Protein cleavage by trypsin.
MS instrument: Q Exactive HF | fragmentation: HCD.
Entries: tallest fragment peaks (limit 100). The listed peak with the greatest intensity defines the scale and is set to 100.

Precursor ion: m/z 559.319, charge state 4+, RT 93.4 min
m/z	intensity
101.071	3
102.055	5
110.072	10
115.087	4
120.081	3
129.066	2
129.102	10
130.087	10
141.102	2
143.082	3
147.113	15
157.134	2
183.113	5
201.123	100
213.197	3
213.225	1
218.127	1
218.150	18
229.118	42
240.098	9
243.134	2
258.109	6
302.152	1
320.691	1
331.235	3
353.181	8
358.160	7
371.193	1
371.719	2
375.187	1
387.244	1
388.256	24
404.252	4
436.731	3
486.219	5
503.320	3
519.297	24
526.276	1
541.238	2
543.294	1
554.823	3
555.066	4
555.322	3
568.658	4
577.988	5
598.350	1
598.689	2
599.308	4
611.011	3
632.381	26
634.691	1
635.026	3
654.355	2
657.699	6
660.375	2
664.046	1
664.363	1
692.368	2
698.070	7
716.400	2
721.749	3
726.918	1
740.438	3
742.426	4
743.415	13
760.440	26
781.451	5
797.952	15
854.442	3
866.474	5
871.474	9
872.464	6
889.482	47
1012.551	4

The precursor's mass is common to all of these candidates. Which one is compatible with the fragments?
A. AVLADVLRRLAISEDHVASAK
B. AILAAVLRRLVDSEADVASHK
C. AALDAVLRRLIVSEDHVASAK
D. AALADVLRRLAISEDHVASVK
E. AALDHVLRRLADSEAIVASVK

Answer: D (AALADVLRRLAISEDHVASVK).

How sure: probable, 90%
Interpreted peaks: 797.952 -> b15^2, 147.113 -> y1, 129.102 -> y1-H2O, 130.087 -> y1-NH3, 110.072 -> immonium H, 698.070 -> y19^3, 866.474 -> b16^2, 577.988 -> b16^3, 102.055 -> immonium E, 404.252 -> y4, 115.087 -> a2, 555.066 -> parent-NH3^4, 611.011 -> b17^3, 721.749 -> y20^3, 503.320 -> y5, 740.438 -> b14^2, 143.082 -> b2, 555.322 -> parent-NH3^4 iso1, 554.823 -> parent-H2O^4, 660.375 -> y18^3, 598.689 -> y16^3 iso1, 320.691 -> y6^2, 598.350 -> y16^3, 634.691 -> b18^3
Likely interfering peptide: DLEQLMGIAK, 2+, precursor 559.30. Ions: 218.150 -> y2, 229.118 -> b2, 331.235 -> y3, 358.160 -> b3, 388.256 -> y4, 486.219 -> b4, 519.297 -> y5, 599.308 -> b5, 632.381 -> y6, 760.440 -> y7, 889.482 -> y8